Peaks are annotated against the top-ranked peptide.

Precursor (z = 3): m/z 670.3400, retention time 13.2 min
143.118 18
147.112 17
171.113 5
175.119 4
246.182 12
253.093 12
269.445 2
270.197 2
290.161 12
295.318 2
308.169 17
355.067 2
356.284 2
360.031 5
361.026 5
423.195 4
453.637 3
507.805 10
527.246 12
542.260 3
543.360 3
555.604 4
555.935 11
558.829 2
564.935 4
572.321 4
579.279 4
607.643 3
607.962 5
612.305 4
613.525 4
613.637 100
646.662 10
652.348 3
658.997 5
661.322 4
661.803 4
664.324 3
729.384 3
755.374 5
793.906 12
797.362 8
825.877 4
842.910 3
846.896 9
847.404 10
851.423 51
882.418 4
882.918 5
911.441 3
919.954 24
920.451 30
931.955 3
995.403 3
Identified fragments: 147.112 y1, 246.182 y2, 507.805 y8²⁺, 572.321 y9²⁺, 729.384 y12²⁺, 793.906 y13²⁺, 851.423 y14²⁺, 919.954 y15²⁺, 613.637 y15³⁺, 646.662 y16³⁺, 171.113 b2, 308.169 b3, 423.195 b4, 995.403 b9, 825.877 b14²⁺, 882.418 b15²⁺, 931.955 b16²⁺, 842.910 y14-NH3²⁺, 911.441 y15-NH3²⁺, 290.161 b3-H2O, 143.118 a2, 664.324 precursor-H2O³⁺, 253.093 internal HD, 882.918 b15²⁺ 13C, 920.451 y15²⁺ 13C
Top candidate: AVHDENAEEDRKQQIVK (confidence 0.99)
PTMs: none; Precursor mass error: +0.4 ppm; Cleavages seen: 10 of 16; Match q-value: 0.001; Observed mass: 2007.998 Da; Order not shown by the fragments: N6-E8, D10-Q14

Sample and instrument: Proteolysis: trypsin.